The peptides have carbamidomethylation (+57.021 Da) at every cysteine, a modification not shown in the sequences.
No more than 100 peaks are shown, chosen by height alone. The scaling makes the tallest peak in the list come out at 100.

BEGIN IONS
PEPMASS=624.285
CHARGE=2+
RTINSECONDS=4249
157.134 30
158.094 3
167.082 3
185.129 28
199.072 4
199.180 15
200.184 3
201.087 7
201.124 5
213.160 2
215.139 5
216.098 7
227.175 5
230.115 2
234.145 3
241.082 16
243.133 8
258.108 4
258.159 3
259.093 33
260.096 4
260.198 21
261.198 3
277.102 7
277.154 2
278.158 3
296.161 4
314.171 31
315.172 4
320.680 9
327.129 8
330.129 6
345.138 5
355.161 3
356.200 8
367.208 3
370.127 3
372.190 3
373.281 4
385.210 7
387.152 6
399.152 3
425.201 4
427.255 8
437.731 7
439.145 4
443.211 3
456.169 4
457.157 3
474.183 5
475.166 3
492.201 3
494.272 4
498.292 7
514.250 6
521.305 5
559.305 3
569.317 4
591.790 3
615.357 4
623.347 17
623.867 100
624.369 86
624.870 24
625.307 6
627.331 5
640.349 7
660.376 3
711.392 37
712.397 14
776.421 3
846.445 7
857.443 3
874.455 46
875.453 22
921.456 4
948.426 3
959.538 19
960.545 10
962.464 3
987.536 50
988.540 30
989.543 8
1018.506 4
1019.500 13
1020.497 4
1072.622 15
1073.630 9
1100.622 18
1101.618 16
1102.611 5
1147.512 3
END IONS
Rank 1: AIEIAEESQEE, 99%
Modifications: none
Elemental formula: C51H82N12O24
Calculated mass: 1246.5565 Da
Explained intensity: 20%
Backbone bonds with an ion: 7 of 10
Protein match: Anthranilate synthase component 1 (trpE, O66849)
Species: Aquifex aeolicus
Observed mass: 1246.555 Da
Ion assignments: 277.102 is y2+, 492.201 is y4+, 185.129 is b2+, 314.171 is b3+, 427.255 is b4+, 498.292 is b5+, 627.331 is b6+, 259.093 is y2-H2O+, 387.152 is y3-H2O+, 474.183 is y4-H2O+, 475.166 is y4-NH3+, 296.161 is b3-H2O+, 157.134 is a2+, 327.129 is int ESQ-H2O, 330.129 is int AEE, 345.138 is int ESQ, 443.211 is int EIAE, 260.096 is y2-H2O+ isotope, 315.172 is b3+ isotope
Further peaks fit a co-eluting peptide: RAQNVAAYLIK, charge 2, m/z 623.87; its peaks: 260.198 is y2+, 373.281 is y3+, 569.317 is b5+, 640.349 is b6+, 711.392 is b7+, 874.455 is b8+, 987.536 is b9+, 1100.622 is b10+

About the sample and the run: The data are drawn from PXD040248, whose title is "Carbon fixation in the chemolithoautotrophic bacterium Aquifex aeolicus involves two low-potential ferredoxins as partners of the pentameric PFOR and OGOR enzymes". The specimen is from Aquifex aeolicus. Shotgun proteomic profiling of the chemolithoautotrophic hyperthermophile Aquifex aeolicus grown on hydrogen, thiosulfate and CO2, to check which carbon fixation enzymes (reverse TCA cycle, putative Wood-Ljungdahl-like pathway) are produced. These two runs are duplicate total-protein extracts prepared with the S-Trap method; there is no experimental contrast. Sample conditions: strain: VF5; material: cells; medium: SME mineral medium with thiosulfate under H2/CO2; time: late exponential phase; extract: total protein extract (5% SDS), S-Trap digestion. Proteins were subjected to digestion with trypsin. Precursors were fragmented using HCD; instrument: Q Exactive.